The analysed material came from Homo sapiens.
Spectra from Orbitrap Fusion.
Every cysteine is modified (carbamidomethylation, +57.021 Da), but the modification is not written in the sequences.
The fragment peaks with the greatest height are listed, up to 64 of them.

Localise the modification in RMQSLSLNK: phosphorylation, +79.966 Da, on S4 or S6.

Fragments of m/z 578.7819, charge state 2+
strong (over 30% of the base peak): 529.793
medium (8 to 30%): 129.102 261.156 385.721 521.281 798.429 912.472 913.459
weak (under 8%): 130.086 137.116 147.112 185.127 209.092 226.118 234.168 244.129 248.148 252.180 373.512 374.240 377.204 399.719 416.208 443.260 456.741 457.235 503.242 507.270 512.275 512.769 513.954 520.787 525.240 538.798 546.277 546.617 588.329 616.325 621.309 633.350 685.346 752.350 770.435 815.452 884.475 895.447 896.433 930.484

b_4 at 503.242 and b_5 at 616.325: consistent with S6, not with S4. S6 carries the modification: RMQSLS[+79.9663]LNK.

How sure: 0.99
Matched peaks:
147.112  y_1
261.156  y_2
374.240  y_3
416.208  b_3
503.242  b_4
616.325  b_5
129.102  y_1-H2O
130.086  y_1-NH3
244.129  y_2-NH3
443.260  y_4-H3PO4
685.346  b_6-H3PO4
798.429  b_7-H3PO4
399.719  b_7-H3PO4^2+
912.472  b_8-H3PO4
456.741  b_8-H3PO4^2+
588.329  a_5
529.793  precursor-H3PO4^2+
457.235  b_8-H3PO4^2+ isotope